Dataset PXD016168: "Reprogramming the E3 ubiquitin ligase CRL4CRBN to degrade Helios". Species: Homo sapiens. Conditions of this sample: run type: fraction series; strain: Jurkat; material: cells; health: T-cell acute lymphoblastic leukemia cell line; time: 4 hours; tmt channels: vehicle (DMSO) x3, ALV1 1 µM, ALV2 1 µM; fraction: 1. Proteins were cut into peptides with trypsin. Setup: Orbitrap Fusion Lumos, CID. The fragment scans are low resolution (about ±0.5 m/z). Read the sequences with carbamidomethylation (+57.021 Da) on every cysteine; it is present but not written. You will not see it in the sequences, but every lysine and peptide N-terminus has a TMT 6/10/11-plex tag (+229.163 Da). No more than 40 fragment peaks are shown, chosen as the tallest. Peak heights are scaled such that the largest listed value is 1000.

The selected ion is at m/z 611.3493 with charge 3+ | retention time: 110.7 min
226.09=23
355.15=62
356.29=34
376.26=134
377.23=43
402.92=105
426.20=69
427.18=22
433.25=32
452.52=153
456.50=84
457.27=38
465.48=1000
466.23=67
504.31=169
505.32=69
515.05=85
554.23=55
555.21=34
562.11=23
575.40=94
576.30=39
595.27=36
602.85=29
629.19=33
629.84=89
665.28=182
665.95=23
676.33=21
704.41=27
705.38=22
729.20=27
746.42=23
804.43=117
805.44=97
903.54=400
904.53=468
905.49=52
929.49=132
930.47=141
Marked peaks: 465.48 [y6++] | 903.54 [b6+] | 665.28 [b10++] | 504.31 [y2+] | 452.52 [b6++] | 376.26 [y1+] | 929.49 [y6+] | 804.43 [b5+] | 402.92 [b5++] | 575.40 [y3+] | 515.05 [y7++] | 505.32 [y2+ 13C] | 377.23 [y1+ 13C] | 576.30 [y3+ 13C] | 704.41 [y4+] | 676.33 [b4+]
Candidates:
#1 IDAFQVPQEAQK: near certain
Modified residues: only the fixed ones
Calculated mass: 1831.0245 Da
Backbone bonds with an ion: 7 of 11
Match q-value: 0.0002
Protein: Utrophin (UTRN, P46939)
Protein's organism: Homo sapiens
Precursor neutral mass: 1831.026 Da
Residues whose order the peaks leave open: I1-F4, P7-Q8